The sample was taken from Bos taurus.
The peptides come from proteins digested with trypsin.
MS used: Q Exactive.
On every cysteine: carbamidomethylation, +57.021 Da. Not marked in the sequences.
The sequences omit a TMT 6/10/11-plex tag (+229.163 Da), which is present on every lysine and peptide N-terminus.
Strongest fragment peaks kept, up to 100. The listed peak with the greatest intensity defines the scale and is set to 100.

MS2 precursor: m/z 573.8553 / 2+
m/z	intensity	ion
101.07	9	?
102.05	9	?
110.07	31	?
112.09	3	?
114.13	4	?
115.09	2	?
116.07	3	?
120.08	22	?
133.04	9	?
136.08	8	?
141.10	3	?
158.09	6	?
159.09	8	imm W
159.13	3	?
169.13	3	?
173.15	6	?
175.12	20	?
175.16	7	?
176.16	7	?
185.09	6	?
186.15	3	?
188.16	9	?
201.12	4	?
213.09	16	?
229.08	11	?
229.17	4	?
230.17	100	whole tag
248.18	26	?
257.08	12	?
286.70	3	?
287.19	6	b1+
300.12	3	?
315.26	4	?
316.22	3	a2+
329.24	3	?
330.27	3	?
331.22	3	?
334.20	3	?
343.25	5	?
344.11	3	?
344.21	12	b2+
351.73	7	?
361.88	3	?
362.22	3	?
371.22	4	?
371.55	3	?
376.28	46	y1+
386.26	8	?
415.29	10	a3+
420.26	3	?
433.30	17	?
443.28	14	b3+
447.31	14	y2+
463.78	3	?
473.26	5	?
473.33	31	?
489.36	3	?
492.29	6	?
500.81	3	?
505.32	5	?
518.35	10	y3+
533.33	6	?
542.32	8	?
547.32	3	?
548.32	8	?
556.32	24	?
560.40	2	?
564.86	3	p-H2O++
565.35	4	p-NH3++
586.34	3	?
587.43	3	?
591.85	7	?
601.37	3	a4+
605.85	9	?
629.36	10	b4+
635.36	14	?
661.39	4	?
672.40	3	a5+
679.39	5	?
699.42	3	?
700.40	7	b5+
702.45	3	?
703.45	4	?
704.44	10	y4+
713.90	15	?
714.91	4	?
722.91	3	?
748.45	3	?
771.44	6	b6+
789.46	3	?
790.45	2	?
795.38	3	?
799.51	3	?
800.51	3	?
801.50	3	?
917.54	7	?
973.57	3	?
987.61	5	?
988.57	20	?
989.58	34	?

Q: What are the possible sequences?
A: GGVWAAK
Reliability: confident, 98%